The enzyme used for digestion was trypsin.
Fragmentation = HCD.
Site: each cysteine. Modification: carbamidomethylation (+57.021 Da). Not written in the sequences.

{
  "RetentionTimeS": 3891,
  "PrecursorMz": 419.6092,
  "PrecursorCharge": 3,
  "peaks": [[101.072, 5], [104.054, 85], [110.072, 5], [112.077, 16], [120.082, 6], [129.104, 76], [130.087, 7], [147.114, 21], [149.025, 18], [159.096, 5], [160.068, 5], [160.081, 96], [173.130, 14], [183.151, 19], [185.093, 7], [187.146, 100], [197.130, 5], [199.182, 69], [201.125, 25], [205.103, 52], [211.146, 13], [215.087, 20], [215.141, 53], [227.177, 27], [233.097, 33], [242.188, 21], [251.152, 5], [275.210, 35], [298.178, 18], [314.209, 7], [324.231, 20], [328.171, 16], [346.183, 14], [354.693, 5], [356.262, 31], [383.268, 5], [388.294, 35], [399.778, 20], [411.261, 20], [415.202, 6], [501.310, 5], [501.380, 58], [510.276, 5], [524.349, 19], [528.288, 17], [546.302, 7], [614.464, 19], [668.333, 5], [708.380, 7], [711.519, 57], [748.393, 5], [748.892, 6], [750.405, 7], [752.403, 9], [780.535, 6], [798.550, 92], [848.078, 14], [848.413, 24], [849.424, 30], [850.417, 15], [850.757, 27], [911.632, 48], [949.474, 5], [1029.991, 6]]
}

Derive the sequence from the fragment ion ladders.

The neutral mass of the precursor (m/z 419.6092, 3+) is 1255.806 Da.

y series read C-terminus first; origin at water plus a proton (19.018):
y1 147.114: +128.096 = K
y2 275.210: +128.096 = K
y3 388.294: +113.084 = L/I
y4 501.380: +113.086 = L/I
y5 614.464: +113.084 = L/I
y6 711.519: +97.055 = P
y7 798.550: +87.031 = S
y8 911.632: +113.082 = L/I
MH+ minus the last y ion: 345.18 = a gap (residues unknown)

b series, read from the N-terminus, starting from a proton (1.007):
b2 233.097: +232.090 = a gap consistent with M + T
b3 346.183: +113.086 = L/I
b5 546.302: +200.119 = a gap consistent with L/I + S, or T + V

So far the sequence reads [gap 232.090]LLSPLLLKK, with masses in place of the unread parts. L is written for L/I.

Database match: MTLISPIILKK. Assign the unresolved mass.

232.090 = MT (calculated 232.088)
Its calculated mass is 1255.794 Da, and the precursor gives 1255.806.

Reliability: 0.99
Labelled peaks: {"104.054": "M immonium", "129.104": "y1-H2O", "130.087": "y1-NH3", "147.114": "y1", "173.130": "int(IS-CO)", "183.151": "int(PI-CO)", "185.093": "int(SP)", "187.146": "int(TL-CO)", "197.130": "int(TL-H2O)", "199.182": "int(LI-CO)", "201.125": "int(IS)", "205.103": "a2", "211.146": "int(PI)", "215.087": "b2-H2O", "215.141": "int(TL)", "227.177": "int(LI)", "233.097": "b2", "242.188": "int(LK)", "275.210": "y2", "298.178": "int(ISP)", "314.209": "int(LIS)", "324.231": "int(PII)", "328.171": "b3-H2O", "346.183": "b3", "356.262": "y6 2+", "388.294": "y3", "399.778": "y7 2+", "411.261": "int(LISP)", "501.380": "y4", "528.288": "b5-H2O", "546.302": "b5", "614.464": "y5", "711.519": "y6", "780.535": "y7-H2O", "798.550": "y7", "911.632": "y8"}